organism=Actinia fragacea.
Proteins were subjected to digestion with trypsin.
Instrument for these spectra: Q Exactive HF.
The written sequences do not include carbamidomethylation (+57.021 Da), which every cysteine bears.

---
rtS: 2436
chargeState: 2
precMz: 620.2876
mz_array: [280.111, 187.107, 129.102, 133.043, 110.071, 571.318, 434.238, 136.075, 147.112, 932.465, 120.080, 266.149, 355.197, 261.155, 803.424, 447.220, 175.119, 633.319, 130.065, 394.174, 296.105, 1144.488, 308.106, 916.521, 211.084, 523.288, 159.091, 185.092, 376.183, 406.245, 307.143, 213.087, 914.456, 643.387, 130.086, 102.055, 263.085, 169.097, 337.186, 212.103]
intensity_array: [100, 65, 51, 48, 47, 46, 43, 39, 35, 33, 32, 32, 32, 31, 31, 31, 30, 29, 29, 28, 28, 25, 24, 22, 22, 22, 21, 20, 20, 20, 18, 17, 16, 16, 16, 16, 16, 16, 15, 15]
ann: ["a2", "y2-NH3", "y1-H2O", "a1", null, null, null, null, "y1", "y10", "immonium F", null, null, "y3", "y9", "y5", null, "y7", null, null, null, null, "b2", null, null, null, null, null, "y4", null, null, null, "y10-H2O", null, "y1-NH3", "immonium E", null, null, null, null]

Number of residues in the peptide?
12 residues.

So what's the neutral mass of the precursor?
1238.561 Da, the result of (m/z minus 1.00728) times 2.

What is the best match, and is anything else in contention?
CFEGLSVADGGK
Match probability: 0.99

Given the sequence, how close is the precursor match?
The m/z should be 620.2873 in theory, so the error is +0.4 ppm.